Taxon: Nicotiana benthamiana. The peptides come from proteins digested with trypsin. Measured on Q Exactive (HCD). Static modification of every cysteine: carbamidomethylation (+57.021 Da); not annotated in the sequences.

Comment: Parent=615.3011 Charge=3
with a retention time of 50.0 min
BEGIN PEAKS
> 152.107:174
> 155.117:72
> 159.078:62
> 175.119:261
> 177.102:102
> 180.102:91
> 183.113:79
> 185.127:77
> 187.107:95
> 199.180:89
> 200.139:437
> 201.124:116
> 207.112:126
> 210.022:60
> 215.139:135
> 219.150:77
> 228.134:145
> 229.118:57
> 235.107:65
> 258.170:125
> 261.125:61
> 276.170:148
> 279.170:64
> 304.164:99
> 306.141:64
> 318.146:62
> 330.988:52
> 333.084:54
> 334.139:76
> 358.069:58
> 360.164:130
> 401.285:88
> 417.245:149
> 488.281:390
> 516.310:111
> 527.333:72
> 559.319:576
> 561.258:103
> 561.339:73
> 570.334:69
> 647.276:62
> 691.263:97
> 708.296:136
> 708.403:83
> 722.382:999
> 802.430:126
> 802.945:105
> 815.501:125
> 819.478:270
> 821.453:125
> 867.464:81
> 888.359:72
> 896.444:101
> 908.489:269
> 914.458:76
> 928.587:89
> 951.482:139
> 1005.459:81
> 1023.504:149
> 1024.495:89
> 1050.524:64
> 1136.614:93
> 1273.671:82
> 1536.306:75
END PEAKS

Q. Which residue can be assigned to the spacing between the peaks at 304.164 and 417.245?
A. Subtraction gives 113.081, which matches the residue mass of leucine or isoleucine (L/I) (113.084).

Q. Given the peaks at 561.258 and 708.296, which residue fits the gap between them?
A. The observed gap, 147.038, agrees with the residue mass of methionine (M) with oxidation, 147.035.

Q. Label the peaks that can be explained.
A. 175.119 -> y1; 304.164 -> y2; 417.245 -> y3; 488.281 -> y4; 559.319 -> y5; 722.382 -> y6; 821.453 -> y7; 908.489 -> y8; 1023.504 -> y9; 228.134 -> b2; 561.258 -> b5; 708.296 -> b6; 691.263 -> b6-NH3; 200.139 -> a2; 185.127 -> int. AL; 187.107 -> int. SV; 201.124 -> int. LD-CO; 207.112 -> int. YA-CO; 229.118 -> int. LD; 235.107 -> int. YA; 261.125 -> int. M(+15.99)L; 334.139 -> int. FDA

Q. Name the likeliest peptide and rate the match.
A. NLFDAM(+15.99)LDSVYAALER [99%]